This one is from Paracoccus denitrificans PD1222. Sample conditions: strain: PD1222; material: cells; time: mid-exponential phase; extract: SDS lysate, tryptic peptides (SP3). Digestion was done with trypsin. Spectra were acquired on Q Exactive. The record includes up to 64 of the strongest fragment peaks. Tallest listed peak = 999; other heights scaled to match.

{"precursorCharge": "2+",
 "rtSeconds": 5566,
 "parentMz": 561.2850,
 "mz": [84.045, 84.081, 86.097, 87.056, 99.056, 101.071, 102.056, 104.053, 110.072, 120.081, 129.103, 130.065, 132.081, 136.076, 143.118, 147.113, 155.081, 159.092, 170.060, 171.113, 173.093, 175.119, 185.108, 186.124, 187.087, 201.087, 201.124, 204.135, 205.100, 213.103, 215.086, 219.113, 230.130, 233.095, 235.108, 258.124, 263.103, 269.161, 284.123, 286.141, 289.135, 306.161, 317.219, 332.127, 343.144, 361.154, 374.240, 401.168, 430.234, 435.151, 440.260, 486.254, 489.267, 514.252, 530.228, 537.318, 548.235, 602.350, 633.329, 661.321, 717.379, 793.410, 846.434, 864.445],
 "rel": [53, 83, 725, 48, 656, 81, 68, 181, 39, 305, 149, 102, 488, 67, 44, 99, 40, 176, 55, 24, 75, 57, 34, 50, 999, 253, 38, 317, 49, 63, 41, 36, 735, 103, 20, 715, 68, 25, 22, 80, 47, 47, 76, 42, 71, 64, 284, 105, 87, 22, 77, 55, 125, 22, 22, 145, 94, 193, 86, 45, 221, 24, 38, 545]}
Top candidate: AWFDLDGIGK
Estimated confidence: 0.99
Mods: none
Elemental formula: C53H76N12O15
Mass error: +0.1 ppm
Explained intensity: 53%
Cleavages seen: 8 of 9
Protein: Glutamate--tRNA ligase 2 (gltX2, A1B8E0)
Stretches of unproven order: A1-W2
Assignments: 84.08 [immonium K-NH3], 86.10 [immonium L/I], 120.08 [immonium F], 129.10 [y1-H2O], 143.12 [internal-GI-CO], 147.11 [y1], 159.09 [immonium W], 171.11 [internal-GI], 186.12 [y2-H2O], 204.14 [y2], 230.13 [a2], 235.11 [internal-FD-CO], 258.12 [b2], 263.10 [internal-FD], 286.14 [internal-LDG], 317.22 [y3], 374.24 [y4], 401.17 [internal-DLDG], 489.27 [y5], 602.35 [y6], 717.38 [y7], 846.43 [y8-H2O], 864.45 [y8]